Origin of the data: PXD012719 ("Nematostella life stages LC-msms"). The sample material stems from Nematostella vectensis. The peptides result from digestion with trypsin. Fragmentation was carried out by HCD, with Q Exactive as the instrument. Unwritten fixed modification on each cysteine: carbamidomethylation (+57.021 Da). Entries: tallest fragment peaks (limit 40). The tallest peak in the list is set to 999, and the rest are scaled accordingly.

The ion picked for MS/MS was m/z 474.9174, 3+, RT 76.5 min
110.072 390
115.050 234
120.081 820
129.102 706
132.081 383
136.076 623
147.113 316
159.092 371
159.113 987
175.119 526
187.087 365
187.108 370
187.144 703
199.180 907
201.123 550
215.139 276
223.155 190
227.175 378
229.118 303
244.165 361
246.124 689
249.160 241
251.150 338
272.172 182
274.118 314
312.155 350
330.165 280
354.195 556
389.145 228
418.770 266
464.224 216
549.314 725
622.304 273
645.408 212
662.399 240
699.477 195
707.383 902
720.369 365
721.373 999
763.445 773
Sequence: SWDLTLPQTHPK
Conf.: strong
Modifications: none | Explained intensity: 31% | Protein's organism: Nematostella vectensis | Precursor neutral mass: 1421.730 Da | Specificity: one end was not made by the enzyme | Stretches of unproven order: S1-W2, L4-L6, P7-H10
Assigned peaks: Imm-H (110.07), y1-H2O (129.10), y1 (147.11), Imm-W (159.09), y2 (244.17), a2 (246.12), b2 (274.12), int DLT-H2O (312.16), int DLT (330.17), y6(2+) (354.20), b3 (389.15), int PQTH (464.22), y6 (707.38)